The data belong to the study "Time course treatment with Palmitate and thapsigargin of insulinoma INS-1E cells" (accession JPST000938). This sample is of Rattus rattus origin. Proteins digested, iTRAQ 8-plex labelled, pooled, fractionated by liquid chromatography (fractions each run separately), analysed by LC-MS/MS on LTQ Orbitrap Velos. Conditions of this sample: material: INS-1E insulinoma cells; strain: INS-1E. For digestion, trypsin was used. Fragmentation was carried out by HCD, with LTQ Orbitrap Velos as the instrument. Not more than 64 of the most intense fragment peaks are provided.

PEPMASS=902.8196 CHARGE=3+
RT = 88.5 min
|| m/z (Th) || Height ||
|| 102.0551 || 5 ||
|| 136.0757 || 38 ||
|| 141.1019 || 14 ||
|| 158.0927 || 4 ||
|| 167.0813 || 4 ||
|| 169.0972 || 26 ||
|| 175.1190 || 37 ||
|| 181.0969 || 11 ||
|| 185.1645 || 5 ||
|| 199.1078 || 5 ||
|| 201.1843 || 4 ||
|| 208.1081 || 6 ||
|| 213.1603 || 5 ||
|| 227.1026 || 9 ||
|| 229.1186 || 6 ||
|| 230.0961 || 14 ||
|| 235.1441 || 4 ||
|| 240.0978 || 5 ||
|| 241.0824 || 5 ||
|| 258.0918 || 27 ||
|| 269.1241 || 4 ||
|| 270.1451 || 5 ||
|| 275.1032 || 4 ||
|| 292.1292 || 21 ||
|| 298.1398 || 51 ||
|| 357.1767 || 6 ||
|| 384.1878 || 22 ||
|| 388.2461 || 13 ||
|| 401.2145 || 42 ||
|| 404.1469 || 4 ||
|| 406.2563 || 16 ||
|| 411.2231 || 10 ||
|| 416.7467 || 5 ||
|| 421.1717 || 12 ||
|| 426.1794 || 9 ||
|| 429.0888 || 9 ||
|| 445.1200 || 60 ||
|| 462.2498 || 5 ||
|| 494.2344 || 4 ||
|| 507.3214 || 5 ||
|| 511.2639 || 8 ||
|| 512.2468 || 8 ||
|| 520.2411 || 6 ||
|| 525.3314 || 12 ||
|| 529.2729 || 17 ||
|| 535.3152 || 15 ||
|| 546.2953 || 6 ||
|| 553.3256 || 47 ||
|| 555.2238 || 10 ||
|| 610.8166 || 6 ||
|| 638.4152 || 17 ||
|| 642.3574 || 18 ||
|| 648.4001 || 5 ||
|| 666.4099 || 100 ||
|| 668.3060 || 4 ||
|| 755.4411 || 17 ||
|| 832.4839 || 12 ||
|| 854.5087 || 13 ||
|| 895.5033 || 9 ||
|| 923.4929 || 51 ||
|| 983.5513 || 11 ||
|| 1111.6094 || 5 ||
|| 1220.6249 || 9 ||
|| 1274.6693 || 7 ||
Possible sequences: {"[iTRAQ8plex]-TFLPC[Carbamidomethyl]PAELVYQEVILQPER": "almost certain, 99%"}
Chemical formula: C117[13C]7H196N29[15N]O35S
Explained intensity: 81%
Cleavages seen: 14 of 19
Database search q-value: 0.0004
Measured neutral mass: 2705.437 Da
Explained peaks:
y1	175.1190
y3	401.2145
y4	529.2729
y5	642.3574
y6	755.4411
y7	854.5087
y8	983.5513
y9	1111.6094
y10	1274.6693
b1	406.2563
b2	553.3256
b3	666.4099
b5	923.4929
b8	1220.6249
y1-NH3	158.0927
y3-NH3	384.1878
y4-H2O	511.2639
y4-NH3	512.2468
b2-H2O	535.3152
b3-H2O	648.4001
a2	525.3314
a3	638.4152
a5	895.5033
PA-CO internal	141.1019
PA internal	169.0972
LV-CO internal	185.1645
PE-CO internal	199.1078
LV internal	213.1603
PE internal	227.1026
EV internal	229.1186
PC[Carbamidomethyl]-CO internal	230.0961
PC[Carbamidomethyl] internal	258.0918
YQ internal	292.1292
PAE internal	298.1398
QEV internal	357.1767
PAEL internal	411.2231
YQE internal	421.1717
PC[Carbamidomethyl]PA internal	426.1794
VYQE internal	520.2411
PC[Carbamidomethyl]PAE internal	555.2238
PC[Carbamidomethyl]PAEL internal	668.3060
imm E	102.0551
imm Y	136.0757